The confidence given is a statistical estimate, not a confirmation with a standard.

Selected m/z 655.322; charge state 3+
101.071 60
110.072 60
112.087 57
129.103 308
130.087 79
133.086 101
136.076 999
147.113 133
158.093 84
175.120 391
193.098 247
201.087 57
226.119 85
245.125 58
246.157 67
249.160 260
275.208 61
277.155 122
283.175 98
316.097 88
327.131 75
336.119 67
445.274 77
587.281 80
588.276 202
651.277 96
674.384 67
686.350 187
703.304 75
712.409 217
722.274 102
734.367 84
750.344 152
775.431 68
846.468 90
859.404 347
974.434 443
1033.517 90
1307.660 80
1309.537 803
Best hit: GDYYRYLAEVATGDDKK
Probability correct: 0.90
Lower-ranked matches: nothing close
PTMs: none
Formula: C87H130N22O30
Backbone bonds with an ion: 5 of 16
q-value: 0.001
Protein: 14-3-3 protein sigma (SFN, P31947)
Taxon: Homo sapiens
Residues whose order the peaks leave open: G1-Y3, Y4-L7, A8-V10, A11-D15
Peak assignments: imm R-NH3 at 112.087, y1-H2O at 129.103, y1-NH3 at 130.087, imm Y at 136.076, y1 at 147.113, y2 at 275.208, b3 at 336.119, y7 at 734.367, y10 at 1033.517

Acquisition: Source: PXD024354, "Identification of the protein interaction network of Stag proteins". The sample comes from Homo sapiens. Sample conditions: strain: HCT116 RAD21-mAID-mClover OsTIR1; material: chromatin-bound protein immunoprecipitate. Proteins were proteolysed with trypsin. Note that the instrument was Q Exactive. These are deconvoluted peaks, so an ion of higher charge, the precursor included, can appear at its 1+ m/z.